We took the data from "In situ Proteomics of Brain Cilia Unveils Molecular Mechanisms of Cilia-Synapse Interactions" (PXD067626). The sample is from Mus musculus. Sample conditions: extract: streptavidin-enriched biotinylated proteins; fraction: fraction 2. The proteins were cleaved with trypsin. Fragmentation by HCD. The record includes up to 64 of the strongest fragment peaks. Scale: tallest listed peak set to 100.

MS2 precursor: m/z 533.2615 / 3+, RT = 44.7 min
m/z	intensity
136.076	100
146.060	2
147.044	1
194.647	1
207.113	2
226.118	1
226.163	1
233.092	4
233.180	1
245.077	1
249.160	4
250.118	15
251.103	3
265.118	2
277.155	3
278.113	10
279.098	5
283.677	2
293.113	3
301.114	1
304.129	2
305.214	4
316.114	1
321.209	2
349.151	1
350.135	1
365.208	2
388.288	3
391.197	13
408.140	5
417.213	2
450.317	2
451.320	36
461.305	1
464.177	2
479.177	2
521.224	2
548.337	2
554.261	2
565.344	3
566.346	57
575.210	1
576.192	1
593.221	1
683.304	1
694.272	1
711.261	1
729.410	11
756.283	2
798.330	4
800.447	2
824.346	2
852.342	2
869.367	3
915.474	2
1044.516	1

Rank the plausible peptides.
NYIYEDAYDK(+304.21), firm, 99%

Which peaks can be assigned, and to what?
451.320 is y1, 226.163 is y1²⁺, 566.346 is y2, 283.677 is y2²⁺, 729.410 is y3, 365.208 is y3²⁺, 800.447 is y4, 915.474 is y5, 1044.516 is y6, 278.113 is b2, 391.197 is b3, 554.261 is b4, 683.304 is b5, 798.330 is b6, 869.367 is b7, 548.337 is y2-H2O, 852.342 is b7-NH3, 250.118 is a2, 245.077 is internal ED, 249.160 is internal YI-CO, 251.103 is internal YD-CO, 265.118 is internal YE-CO, 277.155 is internal YI, 279.098 is internal YD, 293.113 is internal YE, 316.114 is internal EDA, 350.135 is internal DAY, 408.140 is internal YED, 479.177 is internal YEDA, 521.224 is internal IYED, 136.076 is imm Y, 305.214 is whole tag

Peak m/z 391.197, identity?
m/z 391.197: b3, the first 3 residues (NYI), charge 1+.